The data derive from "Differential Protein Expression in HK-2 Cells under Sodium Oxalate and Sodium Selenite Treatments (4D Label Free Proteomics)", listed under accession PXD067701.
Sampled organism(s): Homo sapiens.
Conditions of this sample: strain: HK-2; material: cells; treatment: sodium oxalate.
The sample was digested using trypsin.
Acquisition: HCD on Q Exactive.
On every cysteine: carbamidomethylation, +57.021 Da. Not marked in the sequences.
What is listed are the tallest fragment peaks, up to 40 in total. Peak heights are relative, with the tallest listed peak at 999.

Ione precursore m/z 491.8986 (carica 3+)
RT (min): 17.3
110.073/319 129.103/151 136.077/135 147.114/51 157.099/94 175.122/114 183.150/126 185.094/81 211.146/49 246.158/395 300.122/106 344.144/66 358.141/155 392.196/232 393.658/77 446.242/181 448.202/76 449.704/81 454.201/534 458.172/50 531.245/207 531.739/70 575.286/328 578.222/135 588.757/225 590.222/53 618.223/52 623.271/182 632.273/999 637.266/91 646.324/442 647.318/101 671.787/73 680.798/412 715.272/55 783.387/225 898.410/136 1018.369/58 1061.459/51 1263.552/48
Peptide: LPSDYDHAEAEAR, almost certain
Modified residues: none; Calculated mass: 1472.6532 Da; Bonds covered: 11 of 12; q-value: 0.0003; Protein: Calumenin (CALU, O43852); Location: 259-271; Observed mass: 1472.674 Da; Cleavage: one end was not made by the enzyme
Assignments:
imm H	110.073
imm Y	136.077
internal PS-CO	157.099
y1	175.122
a2	183.150
internal PS	185.094
b2	211.146
y2	246.158
internal PSD	300.122
y7++	392.196
y4	446.242
y8++	449.704
y12+++	454.201
y9++	531.245
y5	575.286
y10++	588.757
y11-H2O++	623.271
y11++	632.273
y6	646.324
y12-H2O++	671.787
y12++	680.798
internal PSDYDH	715.272
y7	783.387
y8	898.410
y9	1061.459
y11	1263.552